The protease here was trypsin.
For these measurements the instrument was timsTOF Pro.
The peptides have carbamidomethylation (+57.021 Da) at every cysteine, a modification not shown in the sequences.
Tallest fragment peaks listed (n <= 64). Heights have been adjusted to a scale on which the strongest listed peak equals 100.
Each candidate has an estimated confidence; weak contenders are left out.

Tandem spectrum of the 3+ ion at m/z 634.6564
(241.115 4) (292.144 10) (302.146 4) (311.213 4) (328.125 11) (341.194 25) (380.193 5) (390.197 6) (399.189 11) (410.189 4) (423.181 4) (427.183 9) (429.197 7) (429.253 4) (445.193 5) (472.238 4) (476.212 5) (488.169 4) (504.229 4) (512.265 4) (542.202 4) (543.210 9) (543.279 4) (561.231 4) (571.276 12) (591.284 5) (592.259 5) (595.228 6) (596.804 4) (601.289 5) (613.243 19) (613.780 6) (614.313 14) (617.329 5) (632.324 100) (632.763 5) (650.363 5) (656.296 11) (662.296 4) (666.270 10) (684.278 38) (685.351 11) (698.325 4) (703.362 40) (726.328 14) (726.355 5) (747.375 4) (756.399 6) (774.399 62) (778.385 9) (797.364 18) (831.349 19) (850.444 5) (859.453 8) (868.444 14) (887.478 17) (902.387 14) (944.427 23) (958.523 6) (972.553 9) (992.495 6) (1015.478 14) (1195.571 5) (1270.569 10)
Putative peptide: IPDDVDAAFAIAAPGHHGK 90%
Mods: none
Molecular formula: C85H128N24O26
Calculated mass: 1900.9432 Da
Precursor error: +2.2 ppm
Matched intensity: 49%
Source protein: Vitronectin (LOC106581031, A0A1S3NSE7)
Position in protein: 335-353
Stretches of unproven order: I1-A7, P14-H16, H17-K19
Annotated peaks: y3 at 341.194 | y6 at 632.324 | y7 at 703.362 | y8 at 774.399 | y9 at 887.478 | y10 at 958.523 | b7 at 726.328 | b8 at 797.364 | b9 at 944.427 | b10 at 1015.478 | b4-H2O at 423.181 | internal PDDV at 427.183 | internal PGHH at 429.197 | internal PDDVDA at 613.243